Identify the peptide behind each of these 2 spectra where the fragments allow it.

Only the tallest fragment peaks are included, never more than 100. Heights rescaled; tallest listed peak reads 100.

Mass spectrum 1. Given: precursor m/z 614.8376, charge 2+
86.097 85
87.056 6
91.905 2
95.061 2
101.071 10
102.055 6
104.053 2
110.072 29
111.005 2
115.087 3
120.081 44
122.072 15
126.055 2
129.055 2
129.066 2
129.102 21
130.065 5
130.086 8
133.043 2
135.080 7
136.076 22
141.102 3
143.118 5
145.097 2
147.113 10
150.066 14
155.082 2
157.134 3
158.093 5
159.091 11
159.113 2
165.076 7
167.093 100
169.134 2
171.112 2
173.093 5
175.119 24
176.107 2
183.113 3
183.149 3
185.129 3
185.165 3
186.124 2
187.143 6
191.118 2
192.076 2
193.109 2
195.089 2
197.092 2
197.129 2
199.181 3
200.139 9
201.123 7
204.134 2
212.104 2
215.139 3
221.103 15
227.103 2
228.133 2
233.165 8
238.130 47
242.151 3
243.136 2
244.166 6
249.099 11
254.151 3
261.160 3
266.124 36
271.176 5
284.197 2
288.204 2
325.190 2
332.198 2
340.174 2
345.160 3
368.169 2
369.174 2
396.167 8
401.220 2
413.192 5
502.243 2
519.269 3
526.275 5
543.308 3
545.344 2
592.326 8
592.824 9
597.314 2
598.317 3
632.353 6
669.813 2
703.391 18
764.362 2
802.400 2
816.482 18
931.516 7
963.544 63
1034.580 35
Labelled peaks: y(1) at 175.12, y(2) at 288.20, y(4) at 519.27, y(5) at 632.35, y(6) at 703.39, y(7) at 816.48, y(8) at 963.54, y(9) at 1034.58, b(2) at 266.12, b(3) at 413.19, b(4) at 526.28, b(5) at 597.31, y(1)-NH3 at 158.09, y(2)-NH3 at 271.18, y(4)-NH3 at 502.24, a(1) at 167.09, a(2) at 238.13, internal LA-CO at 157.13, internal LA at 185.13, internal FL-CO at 233.17, internal FL at 261.16, internal AFL at 332.20, internal ALC(cam) at 345.16, immonium L/I at 86.10, immonium H at 110.07, immonium F at 120.08, immonium C(cam) at 133.04
Matches: {"H(cam)AFLALC(cam)ALR": "55%", "(cam)-HAFLALC(cam)ALR": "35%"}

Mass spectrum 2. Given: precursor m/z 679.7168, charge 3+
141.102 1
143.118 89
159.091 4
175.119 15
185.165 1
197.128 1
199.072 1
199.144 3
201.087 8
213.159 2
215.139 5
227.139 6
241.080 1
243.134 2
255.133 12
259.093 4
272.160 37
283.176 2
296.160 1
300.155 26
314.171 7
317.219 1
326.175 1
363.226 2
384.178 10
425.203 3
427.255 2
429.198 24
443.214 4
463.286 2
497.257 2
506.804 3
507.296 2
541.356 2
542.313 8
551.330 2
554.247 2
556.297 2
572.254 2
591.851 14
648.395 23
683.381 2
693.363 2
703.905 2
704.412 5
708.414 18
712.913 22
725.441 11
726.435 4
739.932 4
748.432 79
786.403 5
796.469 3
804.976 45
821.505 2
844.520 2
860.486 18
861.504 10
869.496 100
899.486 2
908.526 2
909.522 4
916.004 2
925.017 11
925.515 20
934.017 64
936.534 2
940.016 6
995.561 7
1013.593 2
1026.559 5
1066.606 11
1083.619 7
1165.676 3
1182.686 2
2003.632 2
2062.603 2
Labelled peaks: y(1) at 175.12, y(4) at 541.36, y(6) at 725.44, y(6)(2+) at 363.23, y(8)(2+) at 463.29, y(10) at 1083.62, y(10)(2+) at 542.31, y(11) at 1182.69, y(11)(2+) at 591.85, y(12)(2+) at 648.40, y(13)(2+) at 712.91, y(14)(2+) at 748.43, y(15)(2+) at 804.98, y(16)(2+) at 869.50, y(17)(2+) at 934.02, b(2) at 300.16, b(3) at 429.20, y(6)-NH3 at 708.41, y(7)-NH3 at 821.51, y(8)-NH3 at 908.53, y(9)-NH3 at 995.56, y(10)-NH3 at 1066.61, y(11)-NH3 at 1165.68, y(13)-H2O(2+) at 703.91, y(16)-H2O(2+) at 860.49, y(17)-H2O(2+) at 925.02, a(1) at 143.12, a(2) at 272.16, internal LV-CO at 185.17, internal AE at 201.09, internal LV at 213.16, internal EI-CO at 215.14, internal EE-H2O at 241.08, internal EI at 243.13, internal EE at 259.09, internal EIA-H2O at 296.16, internal EIA at 314.17, internal IAEL at 427.26, internal EEIA at 443.21, internal PSPLR at 551.33, y(17)-H2O(2+) 13C at 925.52
Matches: {"(cam)-LEEIAELVASSLPSPLRR": "80%"}

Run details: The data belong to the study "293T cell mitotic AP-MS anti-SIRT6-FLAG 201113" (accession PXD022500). Organism: Homo sapiens. The study asks how SIRT6 and the anaphase-promoting complex (APC/C) regulate each other during mitosis. HEK293T cells stably expressing FLAG-tagged SIRT6 or an empty vector were arrested in mitosis with paclitaxel, and anti-FLAG immunoprecipitates were analysed by affinity purification mass spectrometry to find SIRT6 interaction partners. Paclitaxel-arrested 293T cells lysed, anti-FLAG immunoprecipitation, SDS-PAGE, in-gel tryptic digestion; nano-LC C18 120 min gradient, Q Exactive HF-X DDA, ion trap CID MS/MS; Sequest HT/Proteome Discoverer and SAINT scoring. Experimental condition: strain: HEK293T; material: cells; treatment: paclitaxel (mitotic arrest); time: mitosis; medium: DMEM with 10% fetal bovine serum; extract: anti-FLAG immunoprecipitation, in-gel digest. Protease: trypsin. Fragmentation by HCD.